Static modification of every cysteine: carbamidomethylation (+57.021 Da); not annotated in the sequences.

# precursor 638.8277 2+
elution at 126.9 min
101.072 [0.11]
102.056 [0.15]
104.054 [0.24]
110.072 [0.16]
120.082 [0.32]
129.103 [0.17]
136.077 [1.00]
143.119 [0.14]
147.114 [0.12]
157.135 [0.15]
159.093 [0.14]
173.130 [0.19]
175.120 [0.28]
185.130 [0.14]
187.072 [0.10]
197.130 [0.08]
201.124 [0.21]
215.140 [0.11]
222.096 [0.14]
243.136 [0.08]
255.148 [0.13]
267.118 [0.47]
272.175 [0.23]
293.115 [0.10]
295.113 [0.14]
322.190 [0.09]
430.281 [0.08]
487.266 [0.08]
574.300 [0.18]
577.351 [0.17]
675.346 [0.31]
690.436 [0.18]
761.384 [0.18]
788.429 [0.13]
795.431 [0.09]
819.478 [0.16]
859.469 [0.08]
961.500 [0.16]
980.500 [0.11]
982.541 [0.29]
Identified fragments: [(175.120, "y1"), (430.281, "y4"), (577.351, "y5"), (690.436, "y6"), (819.478, "y7"), (982.541, "y8"), (295.113, "b2"), (267.118, "a2"), (157.135, "AI-CO internal"), (185.130, "AI internal"), (215.140, "EL-CO internal"), (243.136, "EL internal"), (293.115, "YE internal"), (102.056, "imm. E"), (104.054, "imm. M"), (120.082, "imm. F"), (136.077, "imm. Y")]
Top candidate: MYYELFAIAR (0.99)
Monoisotopic mass: 1275.6322 Da
Explained intensity: 55%
Backbone bonds with an ion: 6 of 9
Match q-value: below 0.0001
Protein match: Small ribosomal subunit protein bS6m (MRP17, Q5A4Z9)
Residues: 1-10
Taxon: Candida albicans
Measured neutral mass: 1275.641 Da
Residues whose order the peaks leave open: M1-Y2, A7-A9

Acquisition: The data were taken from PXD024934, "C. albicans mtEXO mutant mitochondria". The sample under study is from Candida albicans. Cleaved with trypsin. The instrument in this experiment was LTQ Orbitrap Elite; ions were fragmented by HCD.